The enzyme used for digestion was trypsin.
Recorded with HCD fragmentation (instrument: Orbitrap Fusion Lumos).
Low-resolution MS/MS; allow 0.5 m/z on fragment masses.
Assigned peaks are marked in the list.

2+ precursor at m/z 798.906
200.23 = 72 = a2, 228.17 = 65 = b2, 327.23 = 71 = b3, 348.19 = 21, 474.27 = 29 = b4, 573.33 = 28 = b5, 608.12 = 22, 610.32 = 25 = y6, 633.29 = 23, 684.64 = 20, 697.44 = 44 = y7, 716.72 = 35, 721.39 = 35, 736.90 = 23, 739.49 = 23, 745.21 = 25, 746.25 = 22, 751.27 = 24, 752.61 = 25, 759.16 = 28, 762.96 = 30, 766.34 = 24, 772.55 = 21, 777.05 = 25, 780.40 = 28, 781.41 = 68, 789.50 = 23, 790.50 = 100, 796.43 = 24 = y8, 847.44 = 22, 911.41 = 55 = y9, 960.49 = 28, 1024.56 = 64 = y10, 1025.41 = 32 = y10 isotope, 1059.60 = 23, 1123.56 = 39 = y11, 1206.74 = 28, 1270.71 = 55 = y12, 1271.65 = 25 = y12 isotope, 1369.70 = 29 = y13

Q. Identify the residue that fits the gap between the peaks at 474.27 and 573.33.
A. Spacing 99.06 -> valine (V), residue mass 99.07.

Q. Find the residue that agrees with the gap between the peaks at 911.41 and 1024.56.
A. The match is leucine or isoleucine (L/I): gap 113.15, residue mass 113.08.

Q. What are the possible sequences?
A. NIVFVIDVSGSM(+15.99)SGR
Estimated confidence: 0.99

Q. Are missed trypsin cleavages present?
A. Count: 0.

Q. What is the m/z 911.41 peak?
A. Ion y9 is the peak at m/z 911.41: the last 9 residues (DVSGSMSGR), charge 1+.

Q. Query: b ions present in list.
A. b2, b3, b4 and b5.

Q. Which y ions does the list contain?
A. y6, y7, y8, y9, y10, y11, y12 and y13.